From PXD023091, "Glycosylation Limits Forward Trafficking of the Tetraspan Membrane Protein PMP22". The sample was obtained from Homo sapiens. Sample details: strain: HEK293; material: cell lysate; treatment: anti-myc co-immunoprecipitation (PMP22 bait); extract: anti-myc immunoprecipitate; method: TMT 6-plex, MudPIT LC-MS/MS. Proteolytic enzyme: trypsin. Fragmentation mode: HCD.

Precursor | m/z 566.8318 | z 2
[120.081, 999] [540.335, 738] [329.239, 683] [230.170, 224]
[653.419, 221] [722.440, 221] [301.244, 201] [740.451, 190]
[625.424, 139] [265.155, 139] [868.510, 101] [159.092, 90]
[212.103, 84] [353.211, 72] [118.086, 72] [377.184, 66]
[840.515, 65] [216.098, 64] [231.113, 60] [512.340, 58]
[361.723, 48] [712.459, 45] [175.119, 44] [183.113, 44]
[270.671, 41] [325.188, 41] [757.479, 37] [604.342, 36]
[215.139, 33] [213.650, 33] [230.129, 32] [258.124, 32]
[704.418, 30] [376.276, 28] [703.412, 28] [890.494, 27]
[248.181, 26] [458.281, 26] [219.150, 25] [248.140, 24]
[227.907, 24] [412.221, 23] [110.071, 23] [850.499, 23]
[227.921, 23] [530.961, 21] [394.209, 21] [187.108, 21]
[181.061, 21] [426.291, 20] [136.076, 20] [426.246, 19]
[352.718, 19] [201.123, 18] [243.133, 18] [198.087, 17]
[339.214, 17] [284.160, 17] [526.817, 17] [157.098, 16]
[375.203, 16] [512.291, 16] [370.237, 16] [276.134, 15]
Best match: [+229.1629]-VPNLSQFV (99%)
Modifications: a TMT 6/10/11-plex tag on the N-terminus
Chemical formula: C50[13C]4H86N11[15N]O14
Theoretical neutral mass: 1131.6491 Da
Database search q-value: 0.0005
Order not fixed by the main ion series: none
Peak annotations: Imm-F 120.081 | b3 540.335 | b1 329.239 | intact tag 230.170 | b4 653.419 | b5-18 722.440 | a1 301.244 | b5 740.451 | a4 625.424 | y2 265.155 | b6 868.510 | int(PN) 212.103 | y1 118.086 | a6 840.515 | int(SQ) 216.098 | a3 512.340 | a5 712.459 | int(LS-18) 183.113 | int(PNL) 325.188 | int(QF-28) 248.140 | int(PNLS) 412.221 | b6-18 850.499 | b2 426.291 | int(LS) 201.123 | int(SQ-18) 198.087 | y3-18 375.203 | int(QF) 276.134